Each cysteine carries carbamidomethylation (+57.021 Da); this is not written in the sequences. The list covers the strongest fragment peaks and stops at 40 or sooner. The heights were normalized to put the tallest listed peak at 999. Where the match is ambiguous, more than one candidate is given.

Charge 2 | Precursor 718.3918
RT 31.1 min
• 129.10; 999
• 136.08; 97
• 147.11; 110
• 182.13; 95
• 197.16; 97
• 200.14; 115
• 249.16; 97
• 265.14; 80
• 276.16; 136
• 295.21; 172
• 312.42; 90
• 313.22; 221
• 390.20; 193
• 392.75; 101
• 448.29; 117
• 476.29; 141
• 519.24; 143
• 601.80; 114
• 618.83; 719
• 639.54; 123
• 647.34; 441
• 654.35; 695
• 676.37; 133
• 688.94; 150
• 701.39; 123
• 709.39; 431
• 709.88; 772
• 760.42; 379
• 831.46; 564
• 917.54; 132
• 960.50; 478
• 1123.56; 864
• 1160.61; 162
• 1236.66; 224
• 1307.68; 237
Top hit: KALYEALKENEK (very strong)
Chemical formula: C64H106N16O21 | Theoretical neutral mass: 1434.7718 Da | Error: -1.9 ppm | Explained intensity: 90% | From protein: Geminin (GMNN, O75496) | Location: 108-119 | Taxon: Homo sapiens | Precursor neutral mass: 1434.769 Da
Assignments: 147.11: y1 +K, 276.16: y2 +E, 390.20: y3 +N, 519.24: y4 +E, 647.34: y5 +K, 760.42: y6 +L, 831.46: y7 +A, 960.50: y8 +E, 1123.56: y9 +Y, 1236.66: y10 +L, 618.83: y10^2+, 1307.68: y11 +A, 654.35: y11^2+, 200.14: b2 +KA, 313.22: b3 +L, 476.29: b4 +Y, 676.37: b6 +EA, 917.54: b8 +LK, 1160.61: b10 +EN, 129.10: y1-H2O, 182.13: b2-H2O, 295.21: b3-H2O, 448.29: a4, 709.39: prec-H2O^2+, 709.88: prec-NH3^2+, 136.08: imm(Y)

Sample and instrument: In terms of species, the sample is from Homo sapiens. The proteins underwent trypsin digestion. Ion dissociation was performed by HCD.